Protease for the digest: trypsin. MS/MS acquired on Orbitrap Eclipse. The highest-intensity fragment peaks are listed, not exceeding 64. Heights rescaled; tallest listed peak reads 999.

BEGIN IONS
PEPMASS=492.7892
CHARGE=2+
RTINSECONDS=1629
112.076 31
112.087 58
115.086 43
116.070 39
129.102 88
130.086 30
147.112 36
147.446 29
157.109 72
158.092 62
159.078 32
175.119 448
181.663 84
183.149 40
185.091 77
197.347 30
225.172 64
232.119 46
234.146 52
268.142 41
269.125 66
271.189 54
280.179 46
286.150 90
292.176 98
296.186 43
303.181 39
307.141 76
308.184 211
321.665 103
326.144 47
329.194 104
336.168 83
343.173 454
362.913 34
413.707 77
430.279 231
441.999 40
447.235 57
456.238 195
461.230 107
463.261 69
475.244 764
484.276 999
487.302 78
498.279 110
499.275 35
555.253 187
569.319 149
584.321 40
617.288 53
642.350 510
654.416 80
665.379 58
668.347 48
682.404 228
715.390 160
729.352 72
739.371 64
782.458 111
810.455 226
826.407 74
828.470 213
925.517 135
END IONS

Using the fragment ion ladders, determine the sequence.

Precursor m/z = 492.7892, charge = 2+, neutral mass = 983.564 Da.

y ladder (C-terminus first), start = water + proton (19.018):
y1 175.119: +156.101 = R
y2 303.181: +128.062 = Q
y4 487.302: +184.121 = a gap that could be A + L/I
y6 715.390: +228.088 = a gap that could be M + P, or N + N
y7 828.470: +113.080 = L/I
The last y ion falls 156.10 short of MH+, which corresponds to R

Series: b; read from: N-terminus; start: a proton (1.007):
b? 498.279: +497.272 = a gap, left open
b? 569.319: +71.040 = A
b? 682.404: +113.085 = L/I
b? 810.455: +128.051 = Q
Final b -> MH+ less water: 156.11 = R

The steps fix RL[gap 228.088]ALQR, where a mass stands for residues that they leave open. L is written for L/I.

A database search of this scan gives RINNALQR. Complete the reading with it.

228.088 = NN (calculated 228.086)
The whole peptide comes to 983.562 Da, against 983.564 measured.

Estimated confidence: 0.99
Fragment ions: 175.119 is y1 +R | 303.181 is y2 +Q | 487.302 is y4 +AL | 715.390 is y6 +NN | 828.470 is y7 +I | 498.279 is b4 | 569.319 is b5 +A | 682.404 is b6 +L | 810.455 is b7 +Q | 157.109 is y1-H2O | 158.092 is y1-NH3 | 286.150 is y2-NH3 | 584.321 is y5-NH3 | 665.379 is b6-NH3 | 484.276 is precursor-NH3++ | 112.087 is imm. R-NH3